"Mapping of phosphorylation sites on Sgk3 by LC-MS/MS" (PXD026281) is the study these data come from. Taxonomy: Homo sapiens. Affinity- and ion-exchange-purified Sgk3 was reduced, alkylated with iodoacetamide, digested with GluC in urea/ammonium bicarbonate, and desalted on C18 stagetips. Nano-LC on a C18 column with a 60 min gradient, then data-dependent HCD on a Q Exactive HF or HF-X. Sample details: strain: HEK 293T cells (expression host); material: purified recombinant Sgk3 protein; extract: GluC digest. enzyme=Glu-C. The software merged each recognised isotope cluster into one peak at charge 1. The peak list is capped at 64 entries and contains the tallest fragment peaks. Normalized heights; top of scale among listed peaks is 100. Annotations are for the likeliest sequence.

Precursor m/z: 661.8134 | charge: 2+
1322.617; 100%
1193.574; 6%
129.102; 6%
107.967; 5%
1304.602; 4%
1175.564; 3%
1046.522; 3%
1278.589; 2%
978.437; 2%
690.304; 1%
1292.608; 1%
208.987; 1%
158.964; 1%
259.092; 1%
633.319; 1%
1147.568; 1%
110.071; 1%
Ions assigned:
633.319 y(5)+
978.437 y(8)+ +SEE
690.304 b(6)+
1046.522 b(9)+ +VTR
1175.564 b(10)+ +E
259.092 y(2)-H2O+
1147.568 a(10)+
1322.617 precursor+
Proposed peptide: STRSEEVTREE
Confidence: highly likely, 90%
Close rivals: none close
Modified residues: none
Elemental formula: C51H87N17O24
Mass error: +1.0 ppm
Bond coverage: 4 of 10
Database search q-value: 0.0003
Protein match: BAG family molecular chaperone regulator 1 (BAG1, Q99933)
Taxon: Homo sapiens
Measured neutral mass: 1321.612 Da
Order not shown by the fragments: S1-R3, S4-E6, V7-R9